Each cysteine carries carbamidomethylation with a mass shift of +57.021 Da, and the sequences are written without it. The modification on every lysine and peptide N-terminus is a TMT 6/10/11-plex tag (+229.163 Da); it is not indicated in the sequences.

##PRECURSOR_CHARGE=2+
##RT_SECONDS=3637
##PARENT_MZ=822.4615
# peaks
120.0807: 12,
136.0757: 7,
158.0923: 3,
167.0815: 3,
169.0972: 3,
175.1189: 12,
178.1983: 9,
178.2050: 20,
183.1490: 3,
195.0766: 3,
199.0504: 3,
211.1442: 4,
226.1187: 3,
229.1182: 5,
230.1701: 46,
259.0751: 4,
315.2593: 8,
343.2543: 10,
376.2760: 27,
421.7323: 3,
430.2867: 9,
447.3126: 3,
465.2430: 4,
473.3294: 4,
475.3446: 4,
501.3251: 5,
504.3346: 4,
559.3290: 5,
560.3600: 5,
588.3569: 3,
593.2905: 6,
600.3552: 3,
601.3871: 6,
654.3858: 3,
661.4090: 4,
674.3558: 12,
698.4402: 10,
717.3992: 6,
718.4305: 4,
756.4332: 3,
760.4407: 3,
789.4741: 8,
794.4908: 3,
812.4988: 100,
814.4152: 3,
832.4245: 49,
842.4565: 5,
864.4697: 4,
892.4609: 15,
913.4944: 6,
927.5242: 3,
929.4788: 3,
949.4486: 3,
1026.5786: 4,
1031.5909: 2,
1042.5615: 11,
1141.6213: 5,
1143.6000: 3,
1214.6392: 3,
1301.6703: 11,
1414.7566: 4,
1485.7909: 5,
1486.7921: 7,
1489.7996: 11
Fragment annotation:
175.1189,y1 +R
812.4988,y7
927.5242,y8 +D
1143.6000,y10 +SE
1214.6392,y11 +A
1301.6703,y12 +S
343.2543,b1 +L
430.2867,b2 +S
501.3251,b3 +A
588.3569,b4 +S
717.3992,b5 +E
832.4245,b6 +D
929.4788,b7 +P
1042.5615,b8 +L
1141.6213,b9 +V
158.0923,y1-17
794.4908,y7-18
814.4152,b6-18
315.2593,a1
473.3294,a3
560.3600,a4
183.1490,internal PL-28
211.1442,internal PL
230.1701,intact tag
Sequence: LSASEDPLVQSLR - 0.99
Modified residues: only the fixed ones; Molecular formula: C68[13C]4H123N18[15N]O24; Calculated mass: 1642.9093 Da; Protein match: Lanosterol synthase (Lss, Q8BLN5); Position in protein: 249-261

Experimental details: The sample was prepared from Mus musculus. Conditions of this sample: run type: fraction series; material: liver; genotype: Hlcs floxed; time: 24 h fasted; tmt mix: eGFP-injected control and iCre-injected Hlcs liver knockout; fraction: 13. The protein sample was treated with trypsin for digestion. Instrument: Orbitrap Fusion Lumos (fragmentation by HCD).